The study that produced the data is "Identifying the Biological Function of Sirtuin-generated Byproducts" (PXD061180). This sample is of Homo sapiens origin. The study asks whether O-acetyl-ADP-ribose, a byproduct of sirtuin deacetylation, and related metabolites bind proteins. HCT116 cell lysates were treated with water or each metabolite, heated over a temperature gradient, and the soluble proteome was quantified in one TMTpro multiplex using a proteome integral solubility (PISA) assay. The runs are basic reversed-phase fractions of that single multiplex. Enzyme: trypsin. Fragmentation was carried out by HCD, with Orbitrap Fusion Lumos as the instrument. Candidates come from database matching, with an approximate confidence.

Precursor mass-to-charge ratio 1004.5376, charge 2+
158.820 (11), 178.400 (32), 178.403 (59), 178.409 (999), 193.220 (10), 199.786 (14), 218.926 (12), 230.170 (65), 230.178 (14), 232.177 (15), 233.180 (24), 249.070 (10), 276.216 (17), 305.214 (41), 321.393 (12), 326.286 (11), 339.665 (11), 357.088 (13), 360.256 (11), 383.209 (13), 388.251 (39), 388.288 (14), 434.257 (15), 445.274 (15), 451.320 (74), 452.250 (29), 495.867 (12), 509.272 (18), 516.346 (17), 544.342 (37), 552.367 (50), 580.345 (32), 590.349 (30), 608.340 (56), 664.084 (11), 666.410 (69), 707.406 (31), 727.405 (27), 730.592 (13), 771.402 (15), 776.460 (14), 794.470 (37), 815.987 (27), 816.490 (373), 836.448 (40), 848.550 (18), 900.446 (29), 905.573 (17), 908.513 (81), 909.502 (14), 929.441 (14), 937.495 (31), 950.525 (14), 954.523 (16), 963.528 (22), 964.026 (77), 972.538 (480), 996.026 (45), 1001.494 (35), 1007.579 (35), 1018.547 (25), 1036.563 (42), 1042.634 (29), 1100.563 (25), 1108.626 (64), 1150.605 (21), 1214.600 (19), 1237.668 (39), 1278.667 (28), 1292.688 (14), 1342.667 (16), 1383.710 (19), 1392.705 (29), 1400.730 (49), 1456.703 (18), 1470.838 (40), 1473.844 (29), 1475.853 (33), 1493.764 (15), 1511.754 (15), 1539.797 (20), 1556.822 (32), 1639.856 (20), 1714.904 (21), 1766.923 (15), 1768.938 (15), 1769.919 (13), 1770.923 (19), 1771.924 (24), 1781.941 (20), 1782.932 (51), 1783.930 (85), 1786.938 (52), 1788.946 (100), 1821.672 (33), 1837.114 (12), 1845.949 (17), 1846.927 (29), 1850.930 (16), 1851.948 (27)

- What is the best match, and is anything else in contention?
  - (tmtpro)-M(ox)GVYETVNQNTK(tmtpro), probability 99%

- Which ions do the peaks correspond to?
  - 305.214: whole tag
- 445.274: b2-CH4SO
- 451.320: y1
- 452.250: b1
- 509.272: b2
- 544.342: b3-CH4SO
- 552.367: y2
- 580.345: a3
- 608.340: b3
- 666.410: y3
- 707.406: b4-CH4SO
- 771.402: b4
- 776.460: y4-H2O
- 794.470: y4
- 836.448: b5-CH4SO
- 900.446: b5
- 908.513: y5
- 937.495: b6-CH4SO
- 972.538: parent-CH4SO++
- 996.026: parent-NH3++
- 1001.494: b6
- 1007.579: y6
- 1036.563: b7-CH4SO
- 1100.563: b7
- 1108.626: y7
- 1150.605: b8-CH4SO
- 1214.600: b8
- 1237.668: y8
- 1278.667: b9-CH4SO
- 1342.667: b9
- 1383.710: y9-NH3
- 1392.705: b10-CH4SO
- 1400.730: y9
- 1456.703: b10
- 1493.764: b11-CH4SO
- 1539.797: y11-NH3
- 1556.822: y11